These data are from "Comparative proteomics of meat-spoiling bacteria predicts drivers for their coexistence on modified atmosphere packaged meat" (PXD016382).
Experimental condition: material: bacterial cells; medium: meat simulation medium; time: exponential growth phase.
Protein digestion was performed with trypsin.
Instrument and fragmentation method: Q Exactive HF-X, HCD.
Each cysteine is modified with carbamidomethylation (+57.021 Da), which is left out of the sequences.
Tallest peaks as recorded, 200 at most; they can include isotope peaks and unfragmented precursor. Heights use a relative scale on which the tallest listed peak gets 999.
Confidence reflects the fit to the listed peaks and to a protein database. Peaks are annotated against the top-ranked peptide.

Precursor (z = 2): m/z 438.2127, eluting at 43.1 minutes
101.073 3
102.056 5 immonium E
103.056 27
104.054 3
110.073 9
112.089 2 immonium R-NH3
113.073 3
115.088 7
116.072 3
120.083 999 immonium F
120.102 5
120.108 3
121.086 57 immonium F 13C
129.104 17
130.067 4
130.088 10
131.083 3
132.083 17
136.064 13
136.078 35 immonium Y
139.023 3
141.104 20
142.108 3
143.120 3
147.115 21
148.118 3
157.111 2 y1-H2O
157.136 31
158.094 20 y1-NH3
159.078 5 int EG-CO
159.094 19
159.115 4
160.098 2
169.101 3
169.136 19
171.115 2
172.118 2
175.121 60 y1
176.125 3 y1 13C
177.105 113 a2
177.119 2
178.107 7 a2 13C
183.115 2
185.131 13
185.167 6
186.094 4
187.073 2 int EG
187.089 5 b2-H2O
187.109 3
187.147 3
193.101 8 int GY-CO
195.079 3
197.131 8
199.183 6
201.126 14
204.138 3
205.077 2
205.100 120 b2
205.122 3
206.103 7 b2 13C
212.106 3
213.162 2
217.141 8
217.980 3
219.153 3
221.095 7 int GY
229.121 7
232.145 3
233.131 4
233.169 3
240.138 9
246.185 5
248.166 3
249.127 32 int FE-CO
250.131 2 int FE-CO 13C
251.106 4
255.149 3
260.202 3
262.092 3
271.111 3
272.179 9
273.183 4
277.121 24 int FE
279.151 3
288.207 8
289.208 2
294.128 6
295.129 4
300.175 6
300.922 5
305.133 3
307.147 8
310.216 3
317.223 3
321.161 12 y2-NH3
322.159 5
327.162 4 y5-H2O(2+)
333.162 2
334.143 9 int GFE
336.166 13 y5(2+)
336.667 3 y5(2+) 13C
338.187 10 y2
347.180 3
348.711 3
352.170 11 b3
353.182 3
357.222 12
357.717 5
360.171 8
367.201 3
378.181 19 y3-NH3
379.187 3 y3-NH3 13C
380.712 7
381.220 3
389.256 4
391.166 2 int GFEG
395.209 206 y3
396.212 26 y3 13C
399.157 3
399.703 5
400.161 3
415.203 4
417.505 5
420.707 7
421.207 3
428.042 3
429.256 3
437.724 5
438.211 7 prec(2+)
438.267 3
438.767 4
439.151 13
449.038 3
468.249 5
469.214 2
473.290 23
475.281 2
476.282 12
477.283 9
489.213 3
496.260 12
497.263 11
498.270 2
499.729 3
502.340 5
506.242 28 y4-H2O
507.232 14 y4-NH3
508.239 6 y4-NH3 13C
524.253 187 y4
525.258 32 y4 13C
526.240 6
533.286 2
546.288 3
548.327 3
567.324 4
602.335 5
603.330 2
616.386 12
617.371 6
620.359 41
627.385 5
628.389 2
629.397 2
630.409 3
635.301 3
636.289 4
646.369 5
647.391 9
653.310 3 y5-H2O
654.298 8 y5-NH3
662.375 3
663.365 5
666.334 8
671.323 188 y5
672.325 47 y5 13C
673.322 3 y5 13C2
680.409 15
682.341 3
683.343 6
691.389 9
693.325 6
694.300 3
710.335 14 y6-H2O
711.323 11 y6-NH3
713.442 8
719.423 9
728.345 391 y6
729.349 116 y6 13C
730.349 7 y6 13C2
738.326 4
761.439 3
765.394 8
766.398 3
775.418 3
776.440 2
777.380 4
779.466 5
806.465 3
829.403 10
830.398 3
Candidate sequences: {"FGFEGYR": "almost certain"}
Calculated monoisotopic mass: 874.3974 Da
Error: +15.4 ppm
Matched intensity: 76%
Cleavages seen: 6 of 6
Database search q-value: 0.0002
Order taken from the database: none